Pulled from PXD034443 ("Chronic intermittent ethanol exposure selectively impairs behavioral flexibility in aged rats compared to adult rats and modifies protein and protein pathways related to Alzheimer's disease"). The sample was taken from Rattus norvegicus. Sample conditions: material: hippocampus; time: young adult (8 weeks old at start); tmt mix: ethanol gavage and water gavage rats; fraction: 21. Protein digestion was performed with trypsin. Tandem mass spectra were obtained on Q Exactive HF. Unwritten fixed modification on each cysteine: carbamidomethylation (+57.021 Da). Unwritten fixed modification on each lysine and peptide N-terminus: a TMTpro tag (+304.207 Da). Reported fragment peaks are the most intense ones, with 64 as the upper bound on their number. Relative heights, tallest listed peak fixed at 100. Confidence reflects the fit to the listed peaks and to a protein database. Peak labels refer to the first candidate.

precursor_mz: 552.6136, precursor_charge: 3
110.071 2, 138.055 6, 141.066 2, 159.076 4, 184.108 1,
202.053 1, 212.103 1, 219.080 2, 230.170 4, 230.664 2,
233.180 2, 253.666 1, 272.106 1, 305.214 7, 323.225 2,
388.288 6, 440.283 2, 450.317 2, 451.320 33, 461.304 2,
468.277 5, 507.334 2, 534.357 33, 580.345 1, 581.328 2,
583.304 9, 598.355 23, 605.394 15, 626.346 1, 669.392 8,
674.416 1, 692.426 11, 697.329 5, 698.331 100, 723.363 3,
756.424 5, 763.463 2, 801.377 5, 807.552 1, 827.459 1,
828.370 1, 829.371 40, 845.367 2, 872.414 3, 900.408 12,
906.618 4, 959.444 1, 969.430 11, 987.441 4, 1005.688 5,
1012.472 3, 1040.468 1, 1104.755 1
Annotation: [(451.32, "y1"), (598.36, "y2"), (669.39, "y3"), (756.42, "y4"), (827.46, "y5"), (468.28, "b1"), (583.30, "b2"), (698.33, "b3"), (829.37, "b4"), (900.41, "b5"), (987.44, "b6"), (534.36, "y2-CH4SO"), (580.35, "y2-H2O"), (581.33, "y2-NH3"), (605.39, "y3-CH4SO"), (692.43, "y4-CH4SO"), (763.46, "y5-CH4SO"), (969.43, "b6-H2O"), (1040.47, "b7-H2O"), (440.28, "a1"), (801.38, "a4"), (872.41, "a5"), (959.44, "a6"), (141.07, "internal AS-H2O"), (159.08, "internal AS"), (219.08, "internal AM[Oxidation]"), (305.21, "intact tag")]
Candidates:
1. YDDMASAM[Oxidation]K: firm
Modifications: oxidation on M8
Chemical formula: C58[13C]14H116N12[15N]4O23S2
Calculated monoisotopic mass: 1654.8192 Da
Explained intensity: 85%
Bond coverage: 8 of 8
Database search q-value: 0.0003
Protein match: 14-3-3 protein eta (Ywhah, P68511)
Order not fixed by the main ion series: none